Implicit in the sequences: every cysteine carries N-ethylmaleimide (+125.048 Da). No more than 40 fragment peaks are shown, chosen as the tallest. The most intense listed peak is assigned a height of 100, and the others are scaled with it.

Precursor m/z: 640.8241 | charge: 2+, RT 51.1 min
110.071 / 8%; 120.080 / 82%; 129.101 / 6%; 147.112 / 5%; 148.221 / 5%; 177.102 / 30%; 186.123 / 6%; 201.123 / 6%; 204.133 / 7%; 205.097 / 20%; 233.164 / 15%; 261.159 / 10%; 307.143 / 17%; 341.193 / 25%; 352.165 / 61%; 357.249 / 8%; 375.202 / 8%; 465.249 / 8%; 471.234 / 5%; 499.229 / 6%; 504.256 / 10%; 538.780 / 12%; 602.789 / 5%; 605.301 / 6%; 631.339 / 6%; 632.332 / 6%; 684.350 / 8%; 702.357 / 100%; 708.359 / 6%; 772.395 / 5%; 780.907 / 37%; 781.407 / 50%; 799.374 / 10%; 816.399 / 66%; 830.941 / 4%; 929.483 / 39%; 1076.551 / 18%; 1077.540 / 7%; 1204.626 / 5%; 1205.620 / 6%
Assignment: GFFLNPTYHGK
Certainty: 0.99
Elemental formula: C62H85N15O15 | Theoretical neutral mass: 1279.6350 Da | Explained intensity: 77% | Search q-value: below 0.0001 | Peptide ends: one end was not made by the enzyme | Order not fixed by the main ion series: G1-F2
Identified fragments: [(702.36, "y6"), (120.08, "imm(F)"), (816.40, "y7"), (352.17, "b3"), (929.48, "y8"), (177.10, "a2"), (341.19, "y3"), (205.10, "b2"), (1076.55, "y9"), (233.16, "int(FL-28)"), (538.78, "y9(2+)"), (799.37, "y7-17"), (504.26, "y4"), (261.16, "int(FL)"), (110.07, "imm(H)"), (684.35, "y6-18"), (375.20, "int(FLN)"), (465.25, "b4"), (204.13, "y2"), (129.10, "y1-18"), (186.12, "y2-18"), (499.23, "int(PTYH)"), (605.30, "y5"), (1205.62, "y10-18"), (147.11, "y1")]

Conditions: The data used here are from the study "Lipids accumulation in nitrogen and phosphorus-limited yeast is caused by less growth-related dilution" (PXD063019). Organisms in this study: Yarrowia lipolytica and Rhodotorula toruloides. Experimental condition: strain: IFO0880; material: cells; method: label-free data-dependent acquisition, Orbitrap Fusion Lumos. The digestion used trypsin. Fragmentation mode: HCD.